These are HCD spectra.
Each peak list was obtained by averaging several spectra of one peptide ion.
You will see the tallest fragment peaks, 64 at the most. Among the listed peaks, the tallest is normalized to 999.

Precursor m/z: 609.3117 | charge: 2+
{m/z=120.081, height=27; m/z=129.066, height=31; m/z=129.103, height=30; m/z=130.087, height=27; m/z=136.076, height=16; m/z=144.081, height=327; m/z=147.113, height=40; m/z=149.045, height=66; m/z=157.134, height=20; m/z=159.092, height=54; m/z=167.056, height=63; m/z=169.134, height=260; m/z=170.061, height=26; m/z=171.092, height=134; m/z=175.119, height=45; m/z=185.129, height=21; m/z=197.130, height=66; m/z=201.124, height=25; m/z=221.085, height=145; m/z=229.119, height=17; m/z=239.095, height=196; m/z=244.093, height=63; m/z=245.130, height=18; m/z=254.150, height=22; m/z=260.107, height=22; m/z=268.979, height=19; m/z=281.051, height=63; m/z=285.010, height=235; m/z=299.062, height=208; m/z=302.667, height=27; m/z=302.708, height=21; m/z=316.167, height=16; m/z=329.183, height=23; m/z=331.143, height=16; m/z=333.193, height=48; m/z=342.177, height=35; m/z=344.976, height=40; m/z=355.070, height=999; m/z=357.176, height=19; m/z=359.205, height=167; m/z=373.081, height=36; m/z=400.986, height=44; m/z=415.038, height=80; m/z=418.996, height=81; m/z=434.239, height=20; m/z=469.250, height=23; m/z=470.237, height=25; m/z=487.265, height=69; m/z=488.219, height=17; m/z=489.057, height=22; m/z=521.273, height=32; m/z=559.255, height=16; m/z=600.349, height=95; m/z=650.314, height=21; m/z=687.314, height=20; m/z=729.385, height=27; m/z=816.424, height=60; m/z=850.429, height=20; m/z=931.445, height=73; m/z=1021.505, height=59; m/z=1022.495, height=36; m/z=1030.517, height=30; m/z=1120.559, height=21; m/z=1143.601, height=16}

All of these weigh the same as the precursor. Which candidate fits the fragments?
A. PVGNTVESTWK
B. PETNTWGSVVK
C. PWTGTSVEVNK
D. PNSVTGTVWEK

Chosen: A (PVGNTVESTWK).

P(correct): 99%
Marked peaks: {"129.103": "y1-H2O", "130.087": "y1-NH3", "147.113": "y1", "159.092": "W immonium", "169.134": "a2", "197.130": "b2", "254.150": "b3", "316.167": "y2-NH3", "333.193": "y2", "434.239": "y3", "521.273": "y4", "650.314": "y5", "850.429": "y7", "1021.505": "y9", "1022.495": "y9 iso1", "1120.559": "y10"}